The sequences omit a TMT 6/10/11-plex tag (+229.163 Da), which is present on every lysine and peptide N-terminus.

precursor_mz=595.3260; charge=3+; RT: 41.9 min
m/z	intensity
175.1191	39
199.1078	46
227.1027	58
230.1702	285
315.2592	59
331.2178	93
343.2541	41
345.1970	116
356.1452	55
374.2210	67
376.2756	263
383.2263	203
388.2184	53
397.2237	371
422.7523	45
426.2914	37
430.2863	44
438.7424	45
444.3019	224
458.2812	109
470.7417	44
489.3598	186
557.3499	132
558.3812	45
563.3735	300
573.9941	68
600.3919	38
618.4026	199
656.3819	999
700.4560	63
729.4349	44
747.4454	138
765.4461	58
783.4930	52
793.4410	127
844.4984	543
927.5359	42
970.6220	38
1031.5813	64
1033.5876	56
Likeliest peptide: TLPDHM[Oxidation]PEELK (prob. 0.99)
Calculated monoisotopic mass: 1782.9592 Da
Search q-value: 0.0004
Observed mass: 1782.956 Da
Order not shown by the fragments: P3-D4
Labelled peaks: 199.1078 int(PE-CO) | 227.1027 int(PE) | 230.1702 intact tag | 331.2178 b1 | 356.1452 int(PEE) | 376.2756 y1 | 388.2184 b5-H2O(2+) | 397.2237 b5(2+) | 422.7523 y5(2+) | 426.2914 b2-H2O | 444.3019 b2 | 470.7417 b6(2+) | 489.3598 y2 | 573.9941 precursor-CH4SO(3+) | 600.3919 y3-H2O | 618.4026 y3 | 656.3819 b4 | 729.4349 y4-H2O | 747.4454 y4 | 765.4461 a5 | 793.4410 b5 | 844.4984 y5 | 927.5359 y6-CH4SO

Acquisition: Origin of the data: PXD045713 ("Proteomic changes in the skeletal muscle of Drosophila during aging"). The specimen is from Drosophila melanogaster. Sample conditions: run type: fraction series; strain: w1118; material: thorax (skeletal muscle), male; mixed conditions: age 1 week and 8 weeks; fraction: 11. The sample was digested using trypsin. Instrument: Orbitrap Fusion (fragmentation by HCD).